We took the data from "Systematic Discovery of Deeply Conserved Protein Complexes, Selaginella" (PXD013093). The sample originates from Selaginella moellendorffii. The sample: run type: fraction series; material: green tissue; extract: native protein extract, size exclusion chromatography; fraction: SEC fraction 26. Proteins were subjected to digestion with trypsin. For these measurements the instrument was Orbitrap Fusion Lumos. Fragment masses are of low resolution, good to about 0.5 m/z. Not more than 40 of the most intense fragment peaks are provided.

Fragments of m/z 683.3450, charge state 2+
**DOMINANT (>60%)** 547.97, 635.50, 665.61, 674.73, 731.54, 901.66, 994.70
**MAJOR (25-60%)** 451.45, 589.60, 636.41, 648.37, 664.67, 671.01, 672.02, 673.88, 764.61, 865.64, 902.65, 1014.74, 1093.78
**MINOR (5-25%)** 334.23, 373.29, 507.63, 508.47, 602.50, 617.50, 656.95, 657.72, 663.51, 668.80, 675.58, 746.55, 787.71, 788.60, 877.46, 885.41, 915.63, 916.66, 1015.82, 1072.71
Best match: STYIHEPPFFK
Confidence: firm, 99%
Molecular formula: C67H92N14O17
Error: -0.8 ppm
Matched intensity: 49%
Cleavages seen: 6 of 10
Precursor neutral mass: 1364.675 Da
Residues whose order the peaks leave open: S1-T2, P7-F9, F10-K11
Peak identities: y5 (635.50), y6 (764.61), y7 (901.66), y7++ (451.45), y8 (1014.74), y9++ (589.60), b5 (602.50), b6 (731.54), b9 (1072.71), y5-H2O (617.50), y6-H2O (746.55), b3-H2O (334.23), prec-H2O++ (674.73), y5 isotope (636.41), y7 isotope (902.65), y8 isotope (1015.82)